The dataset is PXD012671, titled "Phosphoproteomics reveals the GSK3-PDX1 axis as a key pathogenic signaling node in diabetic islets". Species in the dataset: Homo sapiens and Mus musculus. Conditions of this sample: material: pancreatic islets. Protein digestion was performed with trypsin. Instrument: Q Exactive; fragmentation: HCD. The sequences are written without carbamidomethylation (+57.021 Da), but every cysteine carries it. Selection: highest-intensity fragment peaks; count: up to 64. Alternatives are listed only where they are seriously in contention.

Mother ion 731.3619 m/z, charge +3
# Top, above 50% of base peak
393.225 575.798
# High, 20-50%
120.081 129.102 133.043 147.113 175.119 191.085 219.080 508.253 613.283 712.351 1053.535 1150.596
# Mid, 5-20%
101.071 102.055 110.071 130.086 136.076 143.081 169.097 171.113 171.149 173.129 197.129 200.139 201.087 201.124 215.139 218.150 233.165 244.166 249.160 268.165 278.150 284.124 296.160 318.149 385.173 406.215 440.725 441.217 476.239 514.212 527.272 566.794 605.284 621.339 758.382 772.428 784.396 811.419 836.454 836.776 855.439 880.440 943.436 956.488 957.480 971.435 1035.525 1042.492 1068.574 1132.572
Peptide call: VPADTEVVCAPPTAYIDFAR
Reliability: 99%
Modifications: only the fixed ones
Formula: C98H150N24O31S
Explained intensity: 64%
Neutral mass: 2191.064 Da
Peak identities:
575.80 y_10++
393.23 y_3
1053.54 y_9
712.35 b_7
613.28 b_6
120.08 imm(F)
508.25 y_4
1150.60 y_10
175.12 y_1
133.04 imm(C(cam))
136.08 imm(Y)
527.27 y_9++
514.21 int PADTE
784.40 y_6
956.49 y_8
566.79 y_10-H2O++
811.42 b_8
278.15 int PPT-H2O
621.34 y_5
284.12 int PAD
1042.49 b_10
169.10 int PA
855.44 y_7
102.06 imm(E)
1035.53 y_9-H2O
268.17 b_3
296.16 int PPT
385.17 int PADT
1132.57 y_10-H2O
197.13 b_2